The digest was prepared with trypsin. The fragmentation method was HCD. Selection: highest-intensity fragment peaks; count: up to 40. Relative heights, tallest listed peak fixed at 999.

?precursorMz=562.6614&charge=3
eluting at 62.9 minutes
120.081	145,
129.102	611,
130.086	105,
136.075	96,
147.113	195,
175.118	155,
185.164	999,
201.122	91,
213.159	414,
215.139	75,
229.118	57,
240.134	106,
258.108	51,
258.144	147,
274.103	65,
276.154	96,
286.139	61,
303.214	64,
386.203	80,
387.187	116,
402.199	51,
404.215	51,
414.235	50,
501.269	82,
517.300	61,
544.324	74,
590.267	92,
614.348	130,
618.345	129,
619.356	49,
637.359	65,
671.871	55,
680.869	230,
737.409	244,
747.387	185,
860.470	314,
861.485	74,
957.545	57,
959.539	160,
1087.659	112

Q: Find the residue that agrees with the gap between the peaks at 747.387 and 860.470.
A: The difference is 113.083, which corresponds to leucine or isoleucine (L/I), residue mass 113.084.

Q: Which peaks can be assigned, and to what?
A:
- 147.11: y1
- 276.15: y2
- 404.22: y3
- 517.30: y4
- 618.35: y5
- 747.39: y6
- 860.47: y7
- 959.54: y8
- 544.32: y9++
- 637.36: y11++
- 680.87: y12++
- 737.41: y13++
- 213.16: b2
- 129.10: y1-H2O
- 130.09: y1-NH3
- 258.14: y2-H2O
- 386.20: y3-H2O
- 387.19: y3-NH3
- 185.16: a2
- 201.12: internal-LS
- 215.14: internal-TL
- 258.11: internal-QE
- 274.10: internal-SGE
- 402.20: internal-SGEK
- 414.24: internal-GEKV

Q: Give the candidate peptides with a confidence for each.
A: LVLSGEKVLETLQEK
Confidence in the match: 99%

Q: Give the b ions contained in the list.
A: b2.

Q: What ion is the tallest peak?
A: The signal at m/z 185.164 corresponds to a2, namely the first 2 residues (LV), charge 1+, minus CO.

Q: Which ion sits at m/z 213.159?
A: It is b2 at m/z 213.159: the first 2 residues (LV), charge 1+.

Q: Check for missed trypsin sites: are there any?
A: Uncut after K7; total 1.